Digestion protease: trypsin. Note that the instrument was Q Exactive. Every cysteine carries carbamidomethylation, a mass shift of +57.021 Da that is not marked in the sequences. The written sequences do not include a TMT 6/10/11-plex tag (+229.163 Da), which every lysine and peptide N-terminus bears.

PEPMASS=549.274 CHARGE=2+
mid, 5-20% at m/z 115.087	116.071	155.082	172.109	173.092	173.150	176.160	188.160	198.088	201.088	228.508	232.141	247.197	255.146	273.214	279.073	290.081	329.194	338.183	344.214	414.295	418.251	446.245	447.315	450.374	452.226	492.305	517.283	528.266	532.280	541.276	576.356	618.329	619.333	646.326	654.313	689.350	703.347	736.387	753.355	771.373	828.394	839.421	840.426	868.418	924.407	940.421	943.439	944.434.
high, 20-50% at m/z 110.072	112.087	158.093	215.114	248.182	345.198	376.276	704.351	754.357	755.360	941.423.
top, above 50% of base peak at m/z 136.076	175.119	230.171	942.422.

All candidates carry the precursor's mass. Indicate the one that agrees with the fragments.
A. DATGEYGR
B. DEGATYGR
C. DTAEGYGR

Candidate C.

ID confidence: 99%
Peak identities:
112.09	imm(R-NH3)
136.08	imm(Y)
158.09	y1-NH3+
175.12	y1+
215.11	y2-NH3+
230.17	intact tag
232.14	y2+
345.20	b1+
418.25	a2+
446.25	b2+
452.23	y4+
517.28	b3+
618.33	a4+
646.33	b4+
703.35	b5+
753.36	y7+